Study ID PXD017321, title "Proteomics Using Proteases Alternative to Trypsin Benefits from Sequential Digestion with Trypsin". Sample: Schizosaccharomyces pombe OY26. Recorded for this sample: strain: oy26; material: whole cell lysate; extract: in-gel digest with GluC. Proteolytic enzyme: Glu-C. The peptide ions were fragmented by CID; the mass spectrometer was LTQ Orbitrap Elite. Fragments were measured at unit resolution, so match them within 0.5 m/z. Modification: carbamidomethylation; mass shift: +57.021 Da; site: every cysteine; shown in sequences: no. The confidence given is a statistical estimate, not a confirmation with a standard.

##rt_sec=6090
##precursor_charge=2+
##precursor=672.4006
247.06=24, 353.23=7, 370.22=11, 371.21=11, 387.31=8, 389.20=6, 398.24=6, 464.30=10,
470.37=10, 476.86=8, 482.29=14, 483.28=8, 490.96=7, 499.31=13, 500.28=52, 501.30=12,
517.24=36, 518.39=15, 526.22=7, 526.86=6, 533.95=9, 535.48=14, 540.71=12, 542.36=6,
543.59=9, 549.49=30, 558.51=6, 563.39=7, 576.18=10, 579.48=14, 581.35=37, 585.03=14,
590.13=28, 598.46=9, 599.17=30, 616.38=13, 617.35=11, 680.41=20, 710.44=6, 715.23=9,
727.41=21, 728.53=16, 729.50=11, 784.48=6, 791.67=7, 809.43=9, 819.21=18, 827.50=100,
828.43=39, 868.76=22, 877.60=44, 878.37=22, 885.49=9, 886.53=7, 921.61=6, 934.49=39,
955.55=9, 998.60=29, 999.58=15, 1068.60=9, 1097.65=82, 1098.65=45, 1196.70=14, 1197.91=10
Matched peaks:
247.06  y2
389.20  b3
499.31  b4-H2O
500.28  b4-NH3
501.30  b4-NH3 13C
517.24  b4
518.39  b4 13C
542.36  y5-H2O
549.49  b10++
599.17  y11++ or b11++
617.35  y6
710.44  b6-NH3
727.41  b6
784.48  b7
809.43  y8-H2O
827.50  y8
828.43  y8 13C
885.49  b8
955.55  y9
998.60  b9
999.58  b9 13C
1068.60  y10
1097.65  b10
1098.65  b10 13C
1196.70  y11 or b11
Proposed sequence: FKLQPLGTIVVE (confidence 99%)
Precursor error: +0.5 ppm
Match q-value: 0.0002
Protein match: Cell polarity protein alp11 (alp11, Q10235)
Residues: 71-82
Taxon: Schizosaccharomyces pombe
Order not shown by the fragments: F1-K2, P5-L6, V11-E12